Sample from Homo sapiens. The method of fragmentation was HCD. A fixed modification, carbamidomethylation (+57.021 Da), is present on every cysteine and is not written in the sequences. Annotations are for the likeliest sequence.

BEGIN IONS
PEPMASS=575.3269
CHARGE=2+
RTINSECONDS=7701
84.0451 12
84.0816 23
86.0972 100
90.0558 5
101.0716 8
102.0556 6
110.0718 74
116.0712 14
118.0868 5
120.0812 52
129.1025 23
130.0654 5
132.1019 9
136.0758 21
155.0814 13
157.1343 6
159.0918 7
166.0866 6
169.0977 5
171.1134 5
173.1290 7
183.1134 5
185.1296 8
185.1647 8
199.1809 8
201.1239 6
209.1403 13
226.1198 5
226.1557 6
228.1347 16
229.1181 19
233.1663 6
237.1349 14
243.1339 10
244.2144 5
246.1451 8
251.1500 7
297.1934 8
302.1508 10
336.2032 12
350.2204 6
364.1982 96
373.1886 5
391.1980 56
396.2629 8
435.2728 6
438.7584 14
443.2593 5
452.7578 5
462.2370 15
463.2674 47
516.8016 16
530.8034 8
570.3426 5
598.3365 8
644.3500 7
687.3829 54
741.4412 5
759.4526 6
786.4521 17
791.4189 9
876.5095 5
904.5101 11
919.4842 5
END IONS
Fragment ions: 90.0558 [y1 +A]; 391.1980 [y4 +PGF]; 462.2370 [y5 +A]; 687.3829 [y7 +PK]; 786.4521 [y8 +V]; 364.1982 [b3 +(ac)-ALH]; 463.2674 [b4 +V]; 759.4526 [b7 +PKA]; 530.8034 [b10 2+ +PGF]; 373.1886 [y4-H2O]; 741.4412 [b7-H2O]; 336.2032 [a3]; 435.2728 [a4]; 155.0814 [int. PG]; 169.0977 [int. AP]; 209.1403 [int. HV-CO]; 226.1198 [int. APG]; 226.1557 [int. PK]; 237.1349 [int. HV]; 251.1500 [int. LH]; 297.1934 [int. PKA]; 302.1508 [int. PGF]; 350.2204 [int. LHV]; 396.2629 [int. VPKA]; 598.3365 [int. PKAPGF]; 84.0816 [immonium K-NH3]; 86.0972 [immonium L/I]; 110.0718 [immonium H]; 120.0812 [immonium F]
Likeliest peptide: (ac)-ALHVPKAPGFA (almost certain)
Mods: acetylation on the N-terminus | Molecular formula: C55H84N14O13 | Theoretical neutral mass: 1148.6342 Da | Bonds covered: 5 of 10 | Neutral mass: 1148.639 Da | Residues whose order the peaks leave open: A1-H3, P5-K6, P8-F10